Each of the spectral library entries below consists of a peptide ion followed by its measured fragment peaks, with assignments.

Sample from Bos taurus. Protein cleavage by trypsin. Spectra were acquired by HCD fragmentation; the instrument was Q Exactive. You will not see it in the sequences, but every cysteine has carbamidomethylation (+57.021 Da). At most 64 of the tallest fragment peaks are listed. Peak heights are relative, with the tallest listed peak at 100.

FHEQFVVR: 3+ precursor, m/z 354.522
<pre>
(143.118 6)
(147.113 17)
(155.118 5)
(159.620 4)
(166.086 8)
(172.116 4)
(173.091 4)
(173.128 6)
(175.119 23) [y1]
(183.113 5)
(185.092 6)
(187.106 6)
(187.144 19)
(193.096 4)
(197.127 5)
(199.179 5)
(199.573 3)
(201.123 7)
(215.137 4)
(216.008 43)
(216.033 7)
(254.149 43)
(255.152 100)
(260.197 4)
(268.978 6)
(274.187 41) [y2]
(285.009 76)
(285.134 18) [b2]
(294.181 8)
(296.679 6)
(303.983 13)
(310.200 9)
(313.638 4)
(322.644 6)
(326.226 9)
(343.977 16)
(371.228 4)
(373.080 6)
(373.255 24) [y3]
(386.240 4)
(395.166 3)
(414.177 9) [b3]
(466.240 7)
(475.190 4)
(480.258 6)
(492.280 6)
(493.282 10)
(495.307 5)
(504.267 6)
(542.235 8) [b4]
(546.314 10)
(609.326 4)
(622.369 5)
(689.296 4) [b5]
</pre>
Certainty: 0.99